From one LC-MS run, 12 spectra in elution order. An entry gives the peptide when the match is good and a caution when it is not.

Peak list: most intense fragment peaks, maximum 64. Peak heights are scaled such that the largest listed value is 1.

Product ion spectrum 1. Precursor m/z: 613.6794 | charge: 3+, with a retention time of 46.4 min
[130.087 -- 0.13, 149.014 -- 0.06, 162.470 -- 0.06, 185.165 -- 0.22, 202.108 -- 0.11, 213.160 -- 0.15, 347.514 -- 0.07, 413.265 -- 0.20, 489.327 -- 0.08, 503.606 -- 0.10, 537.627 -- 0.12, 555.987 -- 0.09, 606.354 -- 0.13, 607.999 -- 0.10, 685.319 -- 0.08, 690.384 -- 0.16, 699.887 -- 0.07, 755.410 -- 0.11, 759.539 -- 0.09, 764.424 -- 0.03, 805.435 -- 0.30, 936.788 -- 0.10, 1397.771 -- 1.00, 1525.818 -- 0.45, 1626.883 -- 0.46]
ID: VLTQGEGAIPARTDRVR (90%)
Modifications: none
Formula: C77H135N27O25
Theoretical neutral mass: 1838.0122 Da
Bond coverage: 4 of 16
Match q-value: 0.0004
Identified fragments: a2 at 185.165, b2 at 213.160, y3-NH3 at 413.265, y11++ at 606.354, p-NH3+++ at 607.999, y13-H2O++ at 690.384, y15-NH3++ at 805.435, y13 at 1397.771, y14 at 1525.818, y15 at 1626.883

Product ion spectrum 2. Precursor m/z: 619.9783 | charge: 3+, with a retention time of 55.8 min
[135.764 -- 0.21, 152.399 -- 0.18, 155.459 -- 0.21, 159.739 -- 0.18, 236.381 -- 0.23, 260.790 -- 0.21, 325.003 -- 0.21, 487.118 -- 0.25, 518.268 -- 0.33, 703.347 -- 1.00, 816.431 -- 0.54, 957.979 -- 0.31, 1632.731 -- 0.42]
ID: SQQQNLQSQLNANTQR (60%); or another sequence or form (40%)
Identified fragments: y4 at 518.268, y6 at 703.347, y7 at 816.431

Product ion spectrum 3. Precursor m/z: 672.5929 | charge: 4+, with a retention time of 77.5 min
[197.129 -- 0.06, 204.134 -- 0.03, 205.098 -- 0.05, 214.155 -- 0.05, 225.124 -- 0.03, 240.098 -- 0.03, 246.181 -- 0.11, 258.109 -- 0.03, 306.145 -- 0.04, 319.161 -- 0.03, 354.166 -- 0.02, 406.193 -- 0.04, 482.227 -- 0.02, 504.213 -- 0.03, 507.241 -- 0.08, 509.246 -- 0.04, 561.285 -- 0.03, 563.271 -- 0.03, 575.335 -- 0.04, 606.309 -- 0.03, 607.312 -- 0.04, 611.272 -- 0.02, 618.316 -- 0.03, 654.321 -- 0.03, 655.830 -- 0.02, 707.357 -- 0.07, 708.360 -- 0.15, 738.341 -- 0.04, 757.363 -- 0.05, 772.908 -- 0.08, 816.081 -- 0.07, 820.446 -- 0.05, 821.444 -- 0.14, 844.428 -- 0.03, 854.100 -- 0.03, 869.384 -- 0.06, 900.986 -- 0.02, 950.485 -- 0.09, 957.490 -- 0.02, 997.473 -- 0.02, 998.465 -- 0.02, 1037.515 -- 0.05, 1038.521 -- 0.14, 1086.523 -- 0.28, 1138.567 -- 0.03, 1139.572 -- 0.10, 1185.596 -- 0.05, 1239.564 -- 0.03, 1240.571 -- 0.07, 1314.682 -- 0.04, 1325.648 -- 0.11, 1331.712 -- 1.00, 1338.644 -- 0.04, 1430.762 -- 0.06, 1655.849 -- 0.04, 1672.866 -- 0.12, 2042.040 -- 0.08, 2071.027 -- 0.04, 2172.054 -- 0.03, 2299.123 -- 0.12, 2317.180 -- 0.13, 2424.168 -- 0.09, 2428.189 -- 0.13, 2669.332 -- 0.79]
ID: QLEQEQMKQNVPSFRPGDTVEVK (90%)
Modifications: none
Formula: C115H187N33O39S
Theoretical neutral mass: 2686.3385 Da
Bond coverage: 10 of 22
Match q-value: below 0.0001
Identified fragments: int VP at 197.129, a2 at 214.155, b2-NH3 at 225.124, int EQ-H2O at 240.098, y2 at 246.181, int EQ at 258.109, b3-NH3 at 354.166, b4-NH3 at 482.227, b9-H2O++ at 563.271, y5 at 575.335, b5-NH3 at 611.272, b6-H2O at 738.341, y14++ at 772.908, y21+++ at 816.081, y8 at 844.428, b7-H2O at 869.384, y16++ at 900.986, y17-H2O++ at 957.490, b8-H2O at 997.473, b8-NH3 at 998.465, y19-NH3++ at 1086.523, b10-H2O at 1239.564, b10-NH3 at 1240.571, y12-NH3 at 1314.682, y12 at 1331.712, b11-H2O at 1338.644, y13 at 1430.762, y15-NH3 at 1655.849, y15 at 1672.866, y18-H2O at 2042.040, y19-NH3 at 2172.054, y20-H2O at 2299.123, y20 at 2317.180, b21-H2O at 2424.168, y21-H2O at 2428.189

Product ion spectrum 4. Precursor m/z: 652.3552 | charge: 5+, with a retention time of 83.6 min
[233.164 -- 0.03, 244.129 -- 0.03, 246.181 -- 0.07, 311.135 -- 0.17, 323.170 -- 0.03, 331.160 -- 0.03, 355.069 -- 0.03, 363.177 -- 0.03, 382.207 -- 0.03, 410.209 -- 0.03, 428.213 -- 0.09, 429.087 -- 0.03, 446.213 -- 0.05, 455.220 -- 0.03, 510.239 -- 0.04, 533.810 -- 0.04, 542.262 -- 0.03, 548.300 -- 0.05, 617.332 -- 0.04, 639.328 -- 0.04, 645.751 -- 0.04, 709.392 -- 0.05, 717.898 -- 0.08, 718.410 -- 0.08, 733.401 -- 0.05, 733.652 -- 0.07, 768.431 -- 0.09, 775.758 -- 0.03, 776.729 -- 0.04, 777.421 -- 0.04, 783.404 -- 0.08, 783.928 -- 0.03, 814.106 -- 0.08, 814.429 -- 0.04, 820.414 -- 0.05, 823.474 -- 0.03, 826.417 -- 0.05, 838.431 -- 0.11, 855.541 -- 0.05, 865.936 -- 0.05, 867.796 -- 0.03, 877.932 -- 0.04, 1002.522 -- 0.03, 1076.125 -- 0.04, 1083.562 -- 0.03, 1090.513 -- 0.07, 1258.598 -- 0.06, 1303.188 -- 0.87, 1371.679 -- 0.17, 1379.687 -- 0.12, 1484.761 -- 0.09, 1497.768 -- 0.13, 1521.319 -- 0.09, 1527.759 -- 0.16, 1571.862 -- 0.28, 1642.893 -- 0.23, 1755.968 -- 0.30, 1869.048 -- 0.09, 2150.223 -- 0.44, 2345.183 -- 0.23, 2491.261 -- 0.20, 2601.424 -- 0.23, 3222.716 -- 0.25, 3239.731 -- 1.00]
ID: QAQVVMHDQAPALIIAHSTVYEPVRKEVK (90%)
Modifications: none
Formula: C145H237N41O42S
Theoretical neutral mass: 3256.7391 Da
Bond coverage: 10 of 28
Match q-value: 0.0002
Identified fragments: y2 at 246.181, b3-NH3 at 311.135, b4-NH3 at 410.209, b8-H2O++ at 446.213, b8++ at 455.220, b9-H2O++ at 510.239, y14+++ at 548.300, b6-H2O at 639.328, y12-NH3++ at 709.392, y12++ at 717.898, y13-H2O++ at 777.421, y7 at 855.541, y23+++ at 867.796, b10-H2O at 1090.513, b12-H2O at 1258.598, b13-H2O at 1371.679, b14-H2O at 1484.761, b27-H2O++ at 1497.768, y27-NH3++ at 1521.319, y13 at 1571.862, y14 at 1642.893, y15 at 1755.968, y16 at 1869.048, y19 at 2150.223, y23 at 2601.424

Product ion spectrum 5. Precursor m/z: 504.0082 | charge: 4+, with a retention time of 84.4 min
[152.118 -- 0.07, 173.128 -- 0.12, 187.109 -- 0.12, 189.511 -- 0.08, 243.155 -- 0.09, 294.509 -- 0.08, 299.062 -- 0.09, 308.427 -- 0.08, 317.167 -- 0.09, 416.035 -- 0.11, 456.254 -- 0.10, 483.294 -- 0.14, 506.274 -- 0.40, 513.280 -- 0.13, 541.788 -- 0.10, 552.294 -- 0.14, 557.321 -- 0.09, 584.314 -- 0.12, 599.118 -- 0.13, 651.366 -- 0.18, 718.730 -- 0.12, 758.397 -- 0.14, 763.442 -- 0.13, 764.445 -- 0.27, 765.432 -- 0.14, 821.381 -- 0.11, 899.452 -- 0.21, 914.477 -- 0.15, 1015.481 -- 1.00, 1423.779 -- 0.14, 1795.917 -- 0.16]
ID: RGIEGASLDVPDEFVHSGK (90%)
Modifications: none
Formula: C87H137N25O30
Theoretical neutral mass: 2011.9963 Da
Bond coverage: 5 of 18
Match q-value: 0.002
Identified fragments: y2-NH3 at 187.109, b4 at 456.254, b5 at 513.280, b6 at 584.314, b9 at 899.452, y9 at 1015.481

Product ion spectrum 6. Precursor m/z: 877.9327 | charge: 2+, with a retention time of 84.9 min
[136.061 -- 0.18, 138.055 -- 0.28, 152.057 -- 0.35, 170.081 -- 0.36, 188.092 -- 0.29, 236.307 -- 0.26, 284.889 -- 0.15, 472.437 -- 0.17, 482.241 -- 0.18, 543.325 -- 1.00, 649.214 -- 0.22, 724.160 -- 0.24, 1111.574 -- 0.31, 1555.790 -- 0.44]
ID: AQTDEVLENPDPRGTL (60%); or another sequence or form (40%)
Identified fragments: y5 at 543.325, y10 at 1111.574, y14 at 1555.790

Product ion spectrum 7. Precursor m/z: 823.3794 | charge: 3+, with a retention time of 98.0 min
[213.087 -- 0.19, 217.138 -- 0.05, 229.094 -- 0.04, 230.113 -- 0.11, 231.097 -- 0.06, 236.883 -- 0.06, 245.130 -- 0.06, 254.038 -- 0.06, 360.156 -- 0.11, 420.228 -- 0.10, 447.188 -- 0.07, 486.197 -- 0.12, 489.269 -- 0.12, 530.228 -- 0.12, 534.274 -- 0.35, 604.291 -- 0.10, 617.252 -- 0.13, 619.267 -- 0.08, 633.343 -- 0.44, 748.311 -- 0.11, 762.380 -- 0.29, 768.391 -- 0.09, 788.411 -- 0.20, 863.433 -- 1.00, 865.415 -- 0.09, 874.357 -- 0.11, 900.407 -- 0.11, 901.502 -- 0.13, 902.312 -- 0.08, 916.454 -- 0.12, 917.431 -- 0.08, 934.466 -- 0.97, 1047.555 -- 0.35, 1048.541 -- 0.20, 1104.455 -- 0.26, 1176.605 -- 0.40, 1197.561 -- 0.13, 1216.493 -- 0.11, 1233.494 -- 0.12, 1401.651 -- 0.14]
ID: STPDFSTAENNQELATEVNC(+57.02)LK (90%)
Modifications: carbamidomethylation on C20
Formula: C102H162N28O41S
Theoretical neutral mass: 2467.1173 Da
Bond coverage: 9 of 21
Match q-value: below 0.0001
Identified fragments: int PD at 213.087, int NN at 229.094, int TE at 231.097, int PDF at 360.156, y3 at 420.228, int PDFS at 447.188, int ENNQ at 486.197, b5-H2O at 530.228, y4 at 534.274, b6-H2O at 617.252, y5 at 633.343, y6 at 762.380, y7 at 863.433, y8-H2O at 916.454, y16++ at 917.431, y8 at 934.466, y9 at 1047.555, y10 at 1176.605

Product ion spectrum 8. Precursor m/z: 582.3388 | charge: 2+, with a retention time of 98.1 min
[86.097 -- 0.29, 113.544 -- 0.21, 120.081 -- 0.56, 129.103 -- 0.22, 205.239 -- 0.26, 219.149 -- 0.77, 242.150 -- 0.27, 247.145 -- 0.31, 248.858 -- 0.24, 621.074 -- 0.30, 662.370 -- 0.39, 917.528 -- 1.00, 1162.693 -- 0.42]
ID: FVGVVSIDSLK (60%); or another sequence or form (40%)
Identified fragments: Imm-L/I at 86.097, Imm-F at 120.081, y1-H2O at 129.103, a2 at 219.149, b2 at 247.145, y6 at 662.370, y9 at 917.528

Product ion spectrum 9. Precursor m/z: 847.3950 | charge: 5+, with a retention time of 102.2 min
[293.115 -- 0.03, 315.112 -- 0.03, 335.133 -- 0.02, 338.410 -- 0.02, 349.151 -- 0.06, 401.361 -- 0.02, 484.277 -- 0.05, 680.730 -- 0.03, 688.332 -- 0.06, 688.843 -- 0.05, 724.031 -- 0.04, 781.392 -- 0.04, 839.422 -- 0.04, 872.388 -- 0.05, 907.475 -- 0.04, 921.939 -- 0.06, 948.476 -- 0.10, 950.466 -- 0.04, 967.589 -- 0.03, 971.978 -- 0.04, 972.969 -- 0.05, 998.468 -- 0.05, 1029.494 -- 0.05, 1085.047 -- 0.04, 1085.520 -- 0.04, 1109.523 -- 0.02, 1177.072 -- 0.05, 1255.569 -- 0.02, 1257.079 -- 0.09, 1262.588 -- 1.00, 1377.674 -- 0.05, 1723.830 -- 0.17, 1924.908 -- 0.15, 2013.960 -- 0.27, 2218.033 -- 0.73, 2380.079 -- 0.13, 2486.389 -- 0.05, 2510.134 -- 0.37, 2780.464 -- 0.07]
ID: VGDIVVSDEARYHDADVTAFGYEYGQLPGC(+57.02)PAGFKADDK (60%); or another sequence or form (40%)
Identified fragments: int YE at 293.115, int PGC(+57.02) at 315.112, int YGQ at 349.151, b5 at 484.277, y13++ at 688.332, y9 at 948.476, b18++ at 971.978, b19-H2O++ at 998.468, b21++ at 1109.523, b23++ at 1255.569, y12 at 1262.588, y16 at 1723.830, y35++ at 1924.908, b19 at 2013.960, b21 at 2218.033, b23 at 2510.134

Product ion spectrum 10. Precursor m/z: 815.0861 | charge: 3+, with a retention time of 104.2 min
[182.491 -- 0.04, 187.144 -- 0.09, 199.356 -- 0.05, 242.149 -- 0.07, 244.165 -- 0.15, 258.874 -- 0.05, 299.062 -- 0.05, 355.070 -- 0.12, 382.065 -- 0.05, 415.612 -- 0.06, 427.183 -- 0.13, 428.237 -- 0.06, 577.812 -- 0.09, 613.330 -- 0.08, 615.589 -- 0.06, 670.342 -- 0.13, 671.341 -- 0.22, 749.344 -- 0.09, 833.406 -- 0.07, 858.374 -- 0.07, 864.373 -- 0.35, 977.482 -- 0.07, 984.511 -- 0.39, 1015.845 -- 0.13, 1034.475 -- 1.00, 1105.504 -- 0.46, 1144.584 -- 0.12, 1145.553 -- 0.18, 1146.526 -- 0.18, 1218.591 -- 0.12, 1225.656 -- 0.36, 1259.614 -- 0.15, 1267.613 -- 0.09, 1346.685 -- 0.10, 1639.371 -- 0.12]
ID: VRADLTQAELGALAGLDEESASAR (90%)
Modifications: none
Formula: C101H171N31O39
Theoretical neutral mass: 2442.2350 Da
Bond coverage: 8 of 23
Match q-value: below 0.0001
Identified fragments: int LGA at 242.149, b8++ at 428.237, b11++ at 577.812, b12++ at 613.330, y7 at 749.344, y8 at 864.373, b9 at 984.511, y10 at 1034.475, y11 at 1105.504, y12 at 1218.591, b12 at 1225.656

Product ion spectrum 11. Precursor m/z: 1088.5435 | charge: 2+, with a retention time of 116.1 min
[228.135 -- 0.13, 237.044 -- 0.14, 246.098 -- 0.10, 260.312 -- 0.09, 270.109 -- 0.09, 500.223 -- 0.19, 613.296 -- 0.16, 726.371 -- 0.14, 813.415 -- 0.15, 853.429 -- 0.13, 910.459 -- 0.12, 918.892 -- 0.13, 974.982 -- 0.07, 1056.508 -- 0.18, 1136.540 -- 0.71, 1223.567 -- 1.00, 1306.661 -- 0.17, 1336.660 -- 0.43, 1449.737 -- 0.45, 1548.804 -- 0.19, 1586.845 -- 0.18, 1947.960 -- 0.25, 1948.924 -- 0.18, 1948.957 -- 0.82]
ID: VQPGDMVLLSPAC(+57.02)ASLDQFK (90%)
Modifications: carbamidomethylation on C13
Formula: C95H154N24O30S2
Theoretical neutral mass: 2175.0704 Da
Bond coverage: 6 of 19
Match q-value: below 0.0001
Identified fragments: b2 at 228.135, int PGD at 270.109, y18++ at 974.982, y10 at 1136.540, y11 at 1223.567, y12 at 1336.660, y13 at 1449.737, y14 at 1548.804, y18 at 1948.957

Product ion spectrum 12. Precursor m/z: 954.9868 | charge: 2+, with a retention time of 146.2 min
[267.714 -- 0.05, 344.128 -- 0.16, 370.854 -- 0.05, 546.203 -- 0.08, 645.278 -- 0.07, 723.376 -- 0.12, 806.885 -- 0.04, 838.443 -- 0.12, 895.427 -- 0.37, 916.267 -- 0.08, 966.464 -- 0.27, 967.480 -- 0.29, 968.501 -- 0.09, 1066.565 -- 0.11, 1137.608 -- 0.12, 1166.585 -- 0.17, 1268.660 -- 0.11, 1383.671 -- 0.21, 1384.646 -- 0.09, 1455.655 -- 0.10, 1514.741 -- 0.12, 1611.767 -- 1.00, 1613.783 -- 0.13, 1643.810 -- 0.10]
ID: LAIPMDMAVEFMTQIAK (90%)
Modifications: none
Formula: C85H141N19O24S3
Theoretical neutral mass: 1907.9559 Da
Bond coverage: 7 of 16
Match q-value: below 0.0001
Identified fragments: int PMD at 344.128, int PMDMAV at 645.278, y7 at 838.443, y8 at 967.480, y9 at 1066.565, y10 at 1137.608, y11 at 1268.660, y12 at 1383.671, y14 at 1611.767

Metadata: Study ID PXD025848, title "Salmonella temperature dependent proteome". Sample organism: Salmonella enterica subsp. enterica serovar Typhimurium str. 14028S. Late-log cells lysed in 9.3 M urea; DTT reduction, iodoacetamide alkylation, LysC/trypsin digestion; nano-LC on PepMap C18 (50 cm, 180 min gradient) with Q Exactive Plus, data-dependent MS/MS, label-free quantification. The sample: strain: 14028s (NCTC 12023); genotype: wild type; material: whole cell lysate; treatment: growth temperature 20 °C; medium: LB medium. Digestion was done with trypsin.